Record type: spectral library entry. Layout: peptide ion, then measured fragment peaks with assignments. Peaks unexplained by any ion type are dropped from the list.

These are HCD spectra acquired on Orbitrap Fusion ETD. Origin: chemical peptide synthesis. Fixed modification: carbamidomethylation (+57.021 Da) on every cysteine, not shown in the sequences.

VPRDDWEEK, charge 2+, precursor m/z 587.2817
101.107	16	Imm-K
102.055	110	Imm-E
129.102	501	y1-18
130.086	235	y1-17
147.113	494	y1
159.092	50	Imm-W
169.134	12	a2
197.127	13	b2
258.145	484	y2-18
276.155	512	y2
353.230	19	b3
385.189	20	b6(2+)
387.188	79	y3-18
405.200	57	y3
449.707	58	b7(2+)
468.257	78	b4
484.218	27	int. PRDD
514.228	55	b8(2+)
528.738	16	y8-18(2+)
529.232	111	y8-17(2+)
537.747	363	y8(2+)
578.275	367	p-18(2+)
583.284	663	b5
591.278	285	y4
769.360	272	b6
799.345	82	int. PRDDWE
821.326	49	y6
870.413	187	a7
881.379	48	b7-17
898.406	999	b7
977.432	26	y7
999.447	143	a8
1027.448	544	b8
1057.465	23	y8-17
1074.483	56	y8
Assignment confidence: 0.99

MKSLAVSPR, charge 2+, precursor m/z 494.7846
104.053	76	Imm-M
129.112	11	Imm-R
175.119	12	y1
243.116	33	b2-17
255.145	41	y2-17
260.143	180	b2
329.164	25	b3-18
342.176	23	y3-17
347.175	69	b3
359.203	81	y3
420.257	14	y8-18(2+)
420.753	17	y8-17(2+)
429.264	159	y8(2+)
432.264	10	a4
458.272	120	y4
460.258	21	b4
485.779	72	p-18(2+)
529.309	246	y5
531.298	16	b5
642.393	205	y6
711.414	62	y7-18
729.425	999	y7
857.520	75	y8
Assignment confidence: 0.99

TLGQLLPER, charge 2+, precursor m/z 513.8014
101.071	36	Imm-Q
175.119	54	y1
186.087	66	int. GQ
187.144	885	a2
197.128	11	b2-18
215.139	270	b2
254.150	21	b3-18
272.161	35	b3
299.171	70	int. LGQ
369.218	31	y6-18(2+)
382.207	15	b4-18
383.197	13	b4-17
384.188	36	y3-17
400.220	50	b4
401.214	343	y3
412.256	15	int. LGQL
463.275	11	y8(2+)
495.292	33	b5-18
496.285	17	y4-18
504.795	21	p-18(2+)
608.378	17	b6-18
627.382	311	y5
755.443	79	y6
795.435	57	y7-17
812.462	999	y7
925.540	16	y8
Assignment confidence: 0.99